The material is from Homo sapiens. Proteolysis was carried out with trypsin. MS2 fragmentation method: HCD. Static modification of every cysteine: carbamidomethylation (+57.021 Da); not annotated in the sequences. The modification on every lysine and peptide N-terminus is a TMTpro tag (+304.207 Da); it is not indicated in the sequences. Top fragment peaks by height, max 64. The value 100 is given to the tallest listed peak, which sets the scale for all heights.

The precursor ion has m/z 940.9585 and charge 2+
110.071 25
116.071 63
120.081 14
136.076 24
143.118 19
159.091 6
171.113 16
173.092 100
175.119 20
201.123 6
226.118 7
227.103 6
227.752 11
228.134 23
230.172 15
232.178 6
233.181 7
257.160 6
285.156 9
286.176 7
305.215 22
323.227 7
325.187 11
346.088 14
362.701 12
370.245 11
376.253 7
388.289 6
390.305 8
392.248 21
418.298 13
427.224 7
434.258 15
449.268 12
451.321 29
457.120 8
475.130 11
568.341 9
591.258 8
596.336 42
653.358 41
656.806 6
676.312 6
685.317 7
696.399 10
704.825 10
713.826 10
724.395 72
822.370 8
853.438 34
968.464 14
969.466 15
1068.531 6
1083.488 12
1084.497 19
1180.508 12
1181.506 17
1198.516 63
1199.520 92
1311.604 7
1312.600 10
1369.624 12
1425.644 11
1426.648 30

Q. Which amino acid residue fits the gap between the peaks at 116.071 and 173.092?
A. A residue mass of 57.021, that of glycine (G), matches the observed gap of 57.021.

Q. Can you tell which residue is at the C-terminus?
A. Proline (P).

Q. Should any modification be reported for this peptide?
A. Modifications to report: none.

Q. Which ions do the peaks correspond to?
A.
116.071,y1
120.081,immonium F
143.118,internal-LG-CO
171.113,internal-LG
173.092,y2
228.134,internal-LGG
285.156,internal-GGLG
286.176,y3
305.215,cleaved tag
325.187,y4-H2O
346.088,internal-DDD
392.248,b1
449.268,b2
475.130,internal-EDDD
568.341,a3
596.336,b3
653.358,b4
696.399,a5
724.395,b5
853.438,b6
968.464,b7
969.466,b7 isotope
1083.488,b8
1180.508,b9-H2O
1181.506,b9-H2O isotope
1198.516,b9
1199.520,b9 isotope
1311.604,b10
1312.600,b10 isotope
1425.644,b12

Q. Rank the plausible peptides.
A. SGFGAEDDDLGGLGLGP
Posterior probability: 99%